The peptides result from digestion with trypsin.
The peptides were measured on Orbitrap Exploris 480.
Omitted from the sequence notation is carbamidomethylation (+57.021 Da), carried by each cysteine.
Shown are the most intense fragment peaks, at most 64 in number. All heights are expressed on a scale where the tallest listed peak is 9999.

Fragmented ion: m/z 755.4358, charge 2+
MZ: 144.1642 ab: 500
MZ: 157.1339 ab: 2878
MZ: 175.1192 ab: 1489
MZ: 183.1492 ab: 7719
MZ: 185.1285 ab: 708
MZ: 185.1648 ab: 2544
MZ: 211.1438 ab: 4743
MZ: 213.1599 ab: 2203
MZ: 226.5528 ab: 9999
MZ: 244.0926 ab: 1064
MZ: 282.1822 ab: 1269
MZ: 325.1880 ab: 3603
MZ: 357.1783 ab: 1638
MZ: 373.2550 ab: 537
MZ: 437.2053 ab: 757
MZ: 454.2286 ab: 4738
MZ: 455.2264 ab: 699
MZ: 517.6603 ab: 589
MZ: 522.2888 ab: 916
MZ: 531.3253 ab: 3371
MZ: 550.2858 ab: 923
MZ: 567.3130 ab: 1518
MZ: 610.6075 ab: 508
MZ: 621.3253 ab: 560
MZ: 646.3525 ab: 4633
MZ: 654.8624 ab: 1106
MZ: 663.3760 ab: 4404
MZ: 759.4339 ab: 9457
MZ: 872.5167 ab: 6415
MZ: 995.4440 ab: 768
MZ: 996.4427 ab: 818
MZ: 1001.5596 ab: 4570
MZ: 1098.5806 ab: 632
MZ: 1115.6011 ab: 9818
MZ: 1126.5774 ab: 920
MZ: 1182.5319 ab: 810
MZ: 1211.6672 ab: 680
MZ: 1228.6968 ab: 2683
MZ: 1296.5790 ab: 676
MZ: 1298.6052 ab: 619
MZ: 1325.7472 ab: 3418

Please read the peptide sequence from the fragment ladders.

The precursor's neutral mass is 1508.857 Da, given m/z 755.4358 and charge 2+.

y ladder (C-terminus first), start = water + proton (19.018):
y1 175.1192: +156.1014 = R
y3 373.2550: +198.1358 = perhaps V + V
y5 531.3253: +158.0703 = a mass that would fit A + S, or G + T
y6 646.3525: +115.0272 = D
y7 759.4339: +113.0814 = L/I
y8 872.5167: +113.0828 = L/I
y9 1001.5596: +129.0429 = E
y10 1115.6011: +114.0415 = N
y11 1228.6968: +113.0957 = L/I
y12 1325.7472: +97.0504 = P
What is left from the last y ion to MH+: 184.12 = a mass that would fit A + L/I

b series, reading in from the N-terminus, initial value a proton (1.007):
b2 185.1285: +184.1212 = a mass that would fit A + L/I
b3 282.1822: +97.0537 = P

Together the steps give [184.1212]PLNELLD[158.0703][198.1358]R, with each open stretch written as its mass. Any L could be I.

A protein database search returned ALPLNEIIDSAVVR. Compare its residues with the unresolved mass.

- AL: calculated 184.121, observed 184.1212
- SA: calculated 158.069, observed 158.0703
- VV: calculated 198.137, observed 198.1358
Total: 1508.856 Da calculated, 1508.857 Da from the precursor.

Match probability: 0.99
Annotated peaks: 157.1339 = a2, 175.1192 = y1, 183.1492 = int. LP-CO, 185.1285 = b2, 211.1438 = int. LP, 244.0926 = int. NE, 282.1822 = b3, 325.1880 = int. PLN, 357.1783 = int. LNE, 373.2550 = y3, 454.2286 = int. PLNE, 531.3253 = y5, 567.3130 = int. PLNEI, 621.3253 = b6-NH3, 646.3525 = y6, 654.8624 = y12-NH3++, 663.3760 = y12++, 759.4339 = y7, 872.5167 = y8, 1001.5596 = y9, 1098.5806 = y10-NH3, 1115.6011 = y10, 1211.6672 = y11-NH3, 1228.6968 = y11, 1325.7472 = y12